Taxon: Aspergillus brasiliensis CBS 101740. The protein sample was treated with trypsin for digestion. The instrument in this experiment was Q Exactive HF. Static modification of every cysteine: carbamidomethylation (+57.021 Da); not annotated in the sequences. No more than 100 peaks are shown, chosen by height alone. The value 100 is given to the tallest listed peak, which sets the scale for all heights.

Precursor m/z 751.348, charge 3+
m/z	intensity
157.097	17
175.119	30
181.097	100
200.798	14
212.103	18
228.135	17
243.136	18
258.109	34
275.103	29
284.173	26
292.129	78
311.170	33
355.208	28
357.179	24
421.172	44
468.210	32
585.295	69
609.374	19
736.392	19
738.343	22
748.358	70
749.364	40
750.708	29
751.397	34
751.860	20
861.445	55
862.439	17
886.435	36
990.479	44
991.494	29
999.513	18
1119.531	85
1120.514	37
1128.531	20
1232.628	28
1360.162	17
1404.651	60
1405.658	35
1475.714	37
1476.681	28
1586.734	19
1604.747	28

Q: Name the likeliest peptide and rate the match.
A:
  YQEAGVEAGDIEELYTEAHK	0.99

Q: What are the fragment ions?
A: y9 = 1119.531 | b2 = 292.129 | y6 = 748.358 | y5 = 585.295 | y12 = 1404.651 | y7 = 861.445 | b3 = 421.172 | y8 = 990.479 | y6 M+1 = 749.364 | y13 = 1475.714 | y12 M+1 = 1405.658 | int QE = 258.109 | b2-NH3 = 275.103 | y3 = 355.208 | y14 = 1604.747 | y10 = 1232.628 | y2 = 284.173 | int EAGV = 357.179 | y13²⁺ = 738.343 | y14-H2O = 1586.734 | int IE = 243.136 | int GV = 157.097 | int AGV = 228.135

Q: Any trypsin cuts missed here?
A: No site was missed.

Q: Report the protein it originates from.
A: Large ribosomal subunit protein uL18 C-terminal eukaryotes domain-containing protein (ASPBRDRAFT_205847, A0A1L9UQ42), residues 233 to 252.

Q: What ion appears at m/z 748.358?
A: m/z 748.358, ion y6, the last 6 residues (YTEAHK), charge 1+.

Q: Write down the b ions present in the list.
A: b2 and b3.